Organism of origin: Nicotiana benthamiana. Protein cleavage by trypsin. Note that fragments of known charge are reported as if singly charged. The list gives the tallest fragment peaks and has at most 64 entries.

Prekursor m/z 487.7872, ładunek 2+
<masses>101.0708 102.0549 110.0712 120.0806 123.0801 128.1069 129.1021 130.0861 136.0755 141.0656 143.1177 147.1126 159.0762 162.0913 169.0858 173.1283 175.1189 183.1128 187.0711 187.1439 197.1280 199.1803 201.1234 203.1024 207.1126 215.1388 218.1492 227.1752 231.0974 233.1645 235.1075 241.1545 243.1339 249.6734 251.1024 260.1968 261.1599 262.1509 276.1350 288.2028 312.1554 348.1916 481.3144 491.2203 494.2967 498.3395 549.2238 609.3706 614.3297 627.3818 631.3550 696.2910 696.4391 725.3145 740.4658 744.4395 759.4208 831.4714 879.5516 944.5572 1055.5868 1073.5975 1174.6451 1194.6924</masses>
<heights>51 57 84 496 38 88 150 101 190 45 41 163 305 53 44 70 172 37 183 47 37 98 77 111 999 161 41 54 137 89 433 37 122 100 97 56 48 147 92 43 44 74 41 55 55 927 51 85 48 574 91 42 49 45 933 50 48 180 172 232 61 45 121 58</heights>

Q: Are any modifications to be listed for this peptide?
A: No modification to report.

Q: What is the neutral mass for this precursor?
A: Using (m/z − 1.00728) × 2, the mass is 973.560 Da.

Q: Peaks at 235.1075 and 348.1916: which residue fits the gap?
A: Measured gap 113.0841 versus residue mass 113.0841: a match to leucine or isoleucine (L/I).

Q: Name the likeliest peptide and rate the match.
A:
  SFIEPLLR | 0.99

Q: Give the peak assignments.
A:
ion	m/z
a2	207.11
y6	740.47
y4	498.34
y5	627.38
imm. F	120.08
b2	235.11
y1	175.12
int. IE-28	215.14
int. IE	243.13
y4^2	249.67
int. LL-28	199.18
int. FI-28	233.16
y5-18	609.37
b3	348.19
imm. E	102.05
int. LL	227.18
int. FI	261.16
y2	288.20
y4-17	481.31